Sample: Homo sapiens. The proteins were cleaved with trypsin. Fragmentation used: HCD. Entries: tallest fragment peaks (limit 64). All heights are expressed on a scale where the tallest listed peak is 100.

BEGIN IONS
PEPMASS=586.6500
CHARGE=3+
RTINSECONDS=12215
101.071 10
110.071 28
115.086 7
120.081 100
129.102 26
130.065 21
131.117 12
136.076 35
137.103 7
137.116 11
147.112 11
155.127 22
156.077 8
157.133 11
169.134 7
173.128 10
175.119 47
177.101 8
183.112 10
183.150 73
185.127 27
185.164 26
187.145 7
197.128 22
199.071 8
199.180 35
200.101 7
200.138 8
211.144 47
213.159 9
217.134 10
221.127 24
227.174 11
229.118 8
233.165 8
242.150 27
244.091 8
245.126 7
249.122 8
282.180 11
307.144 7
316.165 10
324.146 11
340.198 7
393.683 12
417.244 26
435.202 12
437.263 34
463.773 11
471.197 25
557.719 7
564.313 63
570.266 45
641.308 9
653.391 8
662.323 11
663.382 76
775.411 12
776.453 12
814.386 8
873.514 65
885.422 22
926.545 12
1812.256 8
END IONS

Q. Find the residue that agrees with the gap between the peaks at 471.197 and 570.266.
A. Taking the difference yields 99.069, in agreement with valine (V), residue mass 99.068.

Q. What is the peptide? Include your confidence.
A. GFHQ(+0.98)VPFAPIVFIER
Confidence in the match: 99%

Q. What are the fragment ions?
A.
175.119 y1+ +R
417.244 y3+ +IE
564.313 y4+ +F
663.382 y5+ +V
873.514 y7+ +PI
437.263 y7++
471.197 b4+
570.266 b5+ +V
814.386 b7+ +PF
885.422 b8+ +A
926.545 y8-H2O+
463.773 y8-H2O++
324.146 b3-H2O+
177.101 a2+
169.134 int. VP-CO
183.150 int. PI-CO
185.164 int. IV-CO
197.128 int. VP
211.144 int. PI
213.159 int. IV
217.134 int. PF-CO
229.118 int. Q(+0.98)V
245.126 int. PF
282.180 int. API
316.165 int. PFA
110.071 immonium H
120.081 immonium F

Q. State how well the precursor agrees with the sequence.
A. That is an error of -1.1 ppm, since the calculated m/z is 586.6506.

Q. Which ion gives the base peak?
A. The peak at m/z 120.081 is the ion immonium F, which here means the immonium ion of phenylalanine.

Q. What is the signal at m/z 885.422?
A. The signal at m/z 885.422 is annotated b8+: the first 8 residues (GFHQVPFA), charge 1+.

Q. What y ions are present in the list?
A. y1, y3, y4, y5 and y7.